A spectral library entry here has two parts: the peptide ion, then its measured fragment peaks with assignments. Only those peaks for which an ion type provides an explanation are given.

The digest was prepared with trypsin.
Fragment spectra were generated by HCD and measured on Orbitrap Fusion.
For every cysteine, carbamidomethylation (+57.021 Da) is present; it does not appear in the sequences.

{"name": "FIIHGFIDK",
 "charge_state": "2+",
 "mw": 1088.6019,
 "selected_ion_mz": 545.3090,
 "Mz": [110.071, 120.080, 129.102, 130.086, 147.112, 199.179, 201.122, 205.096, 227.174, 229.117, 233.163, 251.149, 261.158, 262.138, 318.177, 358.688, 415.230, 455.237, 568.320, 579.310, 715.388, 716.369, 829.451],
 "relInt": [21, 100, 34, 18, 33, 33, 28, 12, 11, 11, 91, 11, 52, 21, 8, 26, 20, 13, 10, 38, 9, 41, 47],
 "assignment": ["imm(H)", "imm(F)", "y1-H2O", "y1-NH3", "y1", "internal II-CO", "internal ID-CO", "internal GF", "internal II", "internal ID", "a2", "internal IH", "b2", "y2", "internal GFI", "y6++", "y7++", "internal IHGF", "b5", "y5", "b6", "y6", "y7"]}
Posterior probability: 99%

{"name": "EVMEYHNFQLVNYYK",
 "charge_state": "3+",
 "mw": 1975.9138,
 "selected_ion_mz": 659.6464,
 "Mz": [201.124, 229.118, 310.177, 342.149, 473.241, 587.284, 663.336, 686.351, 799.434, 874.908, 885.356, 927.488, 1057.544, 1074.553, 1075.556, 1188.607],
 "relInt": [100, 41, 27, 16, 12, 34, 11, 31, 28, 18, 11, 12, 12, 13, 14, 21],
 "assignment": ["a2", "b2", "y2", "b3-H2O", "y3", "y4", "y10++", "y5", "y6", "y13++", "b7-H2O", "y7", "y8-NH3", "y8", "y8 iso1", "y9"]}
Posterior probability: 99%

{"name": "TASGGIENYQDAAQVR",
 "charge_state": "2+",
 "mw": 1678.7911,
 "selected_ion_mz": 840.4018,
 "Mz": [145.097, 173.092, 175.119, 228.134, 274.187, 300.156, 356.157, 374.168, 402.246, 473.283, 544.320, 659.346, 787.406, 950.467, 1064.512, 1193.555, 1507.715],
 "relInt": [26, 29, 78, 71, 17, 30, 22, 19, 17, 23, 41, 28, 56, 49, 70, 100, 16],
 "assignment": ["a2", "b2", "y1", "internal GGI", "y2", "internal GIE", "b5-H2O", "b5", "y3", "y4", "y5", "y6", "y7", "y8", "y9", "y10", "y14"]}
Posterior probability: 98%

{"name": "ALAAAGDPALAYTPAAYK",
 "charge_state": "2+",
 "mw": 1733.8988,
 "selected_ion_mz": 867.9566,
 "Mz": [147.113, 157.134, 185.128, 256.166, 327.203, 398.241, 549.303, 650.351, 813.417, 884.449, 1165.623, 1337.662],
 "relInt": [35, 48, 52, 82, 51, 23, 88, 27, 20, 35, 100, 38],
 "assignment": ["y1", "a2", "b2", "b3", "b4", "b5", "y5", "y6", "y7", "y8", "y11", "y13"]}
Posterior probability: 99%

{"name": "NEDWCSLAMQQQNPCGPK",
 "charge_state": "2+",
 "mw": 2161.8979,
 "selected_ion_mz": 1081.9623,
 "Mz": [159.090, 216.096, 226.081, 226.153, 227.064, 244.091, 244.163, 274.117, 301.185, 302.111, 315.109, 341.107, 342.090, 343.139, 347.115, 359.117, 361.151, 432.188, 461.215, 462.141, 517.201, 545.195, 558.266, 655.282, 672.310, 688.202, 783.344, 800.366, 905.340, 911.401, 928.424, 959.355, 976.380, 1039.459, 1056.482, 1170.498, 1187.520, 1241.533, 1258.558, 1371.639, 1458.675, 1618.707],
 "relInt": [19, 13, 11, 4, 7, 58, 12, 8, 25, 10, 4, 4, 11, 6, 12, 63, 5, 6, 10, 7, 7, 25, 100, 4, 35, 6, 8, 18, 5, 9, 20, 5, 4, 14, 19, 4, 41, 4, 45, 13, 24, 13],
 "assignment": ["imm(W)", "a2", "b2-H2O", "y2-H2O", "b2-NH3", "b2", "y2", "internal DW-CO", "y3", "internal DW", "internal PCG", "b3-H2O", "b3-NH3", "internal CSL-H2O", "internal WC", "b3", "internal CSL", "internal CSLA", "y4", "internal DWC", "a4", "b4", "y5", "y6-NH3", "y6", "b5-NH3", "y7-NH3", "y7", "b7", "y8-NH3", "y8", "b8-NH3", "b8", "y9-NH3", "y9", "y10-NH3", "y10", "y11-NH3", "y11", "y12", "y13", "y14"]}
Posterior probability: 99%